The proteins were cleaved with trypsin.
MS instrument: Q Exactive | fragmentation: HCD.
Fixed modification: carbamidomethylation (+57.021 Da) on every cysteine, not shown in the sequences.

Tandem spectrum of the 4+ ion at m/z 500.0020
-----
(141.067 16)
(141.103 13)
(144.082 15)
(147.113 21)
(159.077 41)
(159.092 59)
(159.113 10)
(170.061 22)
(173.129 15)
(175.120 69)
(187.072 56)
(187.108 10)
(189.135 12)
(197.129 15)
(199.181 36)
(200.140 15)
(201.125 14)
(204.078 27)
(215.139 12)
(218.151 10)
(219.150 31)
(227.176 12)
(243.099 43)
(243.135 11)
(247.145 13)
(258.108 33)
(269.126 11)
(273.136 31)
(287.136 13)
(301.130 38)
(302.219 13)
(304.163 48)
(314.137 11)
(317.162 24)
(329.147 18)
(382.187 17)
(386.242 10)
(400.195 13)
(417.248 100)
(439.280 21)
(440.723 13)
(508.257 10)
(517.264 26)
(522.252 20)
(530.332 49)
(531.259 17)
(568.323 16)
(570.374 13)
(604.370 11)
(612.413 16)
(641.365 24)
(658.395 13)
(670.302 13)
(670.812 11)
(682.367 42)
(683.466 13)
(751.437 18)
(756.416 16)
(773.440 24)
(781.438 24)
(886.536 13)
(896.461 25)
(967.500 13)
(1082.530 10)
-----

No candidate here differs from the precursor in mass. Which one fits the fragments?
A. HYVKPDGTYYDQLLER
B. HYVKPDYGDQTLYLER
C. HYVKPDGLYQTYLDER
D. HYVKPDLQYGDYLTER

Selected: A, HYVKPDGTYYDQLLER. Matches among the b and y ions: 9 for A, 5 for B, 4 for C and 4 for D.

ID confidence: 99%
Peaks accounted for:
175.120: y1 +R
304.163: y2 +E
417.248: y3 +L
530.332: y4 +L
658.395: y5 +Q
301.130: b2 +HY
400.195: b3 +V
531.259: b9++
670.302: b11++ +YD
287.136: y2-NH3
641.365: y5-NH3
382.187: b3-H2O
440.723: b8-H2O++
522.252: b9-H2O++
273.136: a2